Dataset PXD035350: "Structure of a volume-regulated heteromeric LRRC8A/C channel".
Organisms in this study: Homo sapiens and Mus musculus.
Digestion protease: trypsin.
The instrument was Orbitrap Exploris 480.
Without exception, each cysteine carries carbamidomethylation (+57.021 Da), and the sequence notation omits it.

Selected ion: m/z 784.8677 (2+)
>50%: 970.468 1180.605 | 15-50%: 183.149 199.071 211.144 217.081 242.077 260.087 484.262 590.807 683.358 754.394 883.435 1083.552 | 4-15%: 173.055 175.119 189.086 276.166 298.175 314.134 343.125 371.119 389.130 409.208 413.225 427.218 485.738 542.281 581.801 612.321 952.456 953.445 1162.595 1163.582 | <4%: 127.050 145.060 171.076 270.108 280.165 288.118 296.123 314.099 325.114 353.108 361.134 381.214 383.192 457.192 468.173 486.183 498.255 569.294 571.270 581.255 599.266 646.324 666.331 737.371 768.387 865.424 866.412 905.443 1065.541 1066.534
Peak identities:
y1+ +R: 175.119
y2+ +T: 276.166
y3+ +H: 413.225
y4+ +A: 484.262
y5+ +Q: 612.321
y6+ +A: 683.358
y7+ +A: 754.394
y8+ +E: 883.435
y9+ +S: 970.468
y9++: 485.738
y10+ +L: 1083.552
y10++: 542.281
y11+ +P: 1180.605
y11++: 590.807
b2+ +GD: 173.055
b3+ +S: 260.087
b4+ +E: 389.130
b5+ +P: 486.183
b6+ +L: 599.266
y6-NH3+: 666.331
y7-NH3+: 737.371
y8-H2O+: 865.424
y8-NH3+: 866.412
y9-H2O+: 952.456
y9-NH3+: 953.445
y10-H2O+: 1065.541
y10-NH3+: 1066.534
y11-H2O+: 1162.595
y11-NH3+: 1163.582
y11-H2O++: 581.801
y12-H2O++: 646.324
b3-H2O+: 242.077
b4-H2O+: 371.119
b5-H2O+: 468.173
b6-H2O+: 581.255
a2+: 145.060
a4+: 361.134
a6+: 571.270
int. PL-CO: 183.149
int. SE-CO: 189.086
int. SE-H2O: 199.071
int. PL: 211.144
int. SE: 217.081
int. SEA-H2O: 270.108
int. PLS-H2O: 280.165
int. SEA: 288.118
int. SEP-H2O: 296.123
int. PLS: 298.175
int. SEP: 314.134
int. SEPL: 427.218
int. PLSEA: 498.255
int. PLSEAA: 569.294
Candidates: {"GDSEPLSEAAQAHTR": 0.99}
Molecular formula: C63H101N21O26
Theoretical neutral mass: 1567.7227 Da
Mass error: -1.2 ppm
From protein: E3 ubiquitin-protein ligase BRE1B (RNF40, O75150)
Taxon: Homo sapiens